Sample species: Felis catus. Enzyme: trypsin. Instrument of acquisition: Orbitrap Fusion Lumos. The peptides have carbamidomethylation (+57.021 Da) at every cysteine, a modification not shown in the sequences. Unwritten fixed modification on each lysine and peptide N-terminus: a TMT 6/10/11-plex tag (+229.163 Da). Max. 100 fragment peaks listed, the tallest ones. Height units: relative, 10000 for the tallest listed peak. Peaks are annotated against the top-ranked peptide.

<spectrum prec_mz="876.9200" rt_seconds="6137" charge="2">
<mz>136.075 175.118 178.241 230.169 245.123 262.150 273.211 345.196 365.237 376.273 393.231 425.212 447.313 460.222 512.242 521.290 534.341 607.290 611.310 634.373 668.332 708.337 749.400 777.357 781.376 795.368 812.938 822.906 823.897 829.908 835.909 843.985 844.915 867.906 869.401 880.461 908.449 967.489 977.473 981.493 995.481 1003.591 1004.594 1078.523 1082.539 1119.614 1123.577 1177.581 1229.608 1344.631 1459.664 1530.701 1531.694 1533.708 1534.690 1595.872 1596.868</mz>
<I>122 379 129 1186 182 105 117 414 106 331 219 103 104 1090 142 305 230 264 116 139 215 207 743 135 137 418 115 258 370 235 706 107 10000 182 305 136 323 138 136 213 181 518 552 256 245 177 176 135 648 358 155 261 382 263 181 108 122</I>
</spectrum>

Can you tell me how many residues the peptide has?
The peptide is 13 residues long.

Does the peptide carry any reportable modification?
Yes, it bears oxidation on M8.

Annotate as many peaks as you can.
175.118 y(1)
262.150 y(2)
425.212 y(3)
512.242 y(4)
611.310 y(5)
345.196 b(1)
460.222 b(2)
607.290 b(3)
708.337 b(4)
795.368 b(5)
908.449 b(6)
995.481 b(7)
245.123 y(2)-NH3
781.376 y(7)-CH4SO
981.493 y(9)-CH4SO
1082.539 y(10)-CH4SO
1229.608 y(11)-CH4SO
1344.631 y(12)-CH4SO
777.357 b(5)-H2O
977.473 b(7)-H2O
1078.523 b(8)-CH4SO
1177.581 b(9)-CH4SO
880.461 a(6)
967.489 a(7)
844.915 parent-CH4SO++
867.906 parent-H2O++
136.075 imm Y
230.169 intact tag

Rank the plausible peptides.
DDFTSLSM[Oxidation]VSYSR
Probability: 99%

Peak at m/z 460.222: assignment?
Assignment for m/z 460.222: b(2), i.e. the first 2 residues (DD), charge 1+.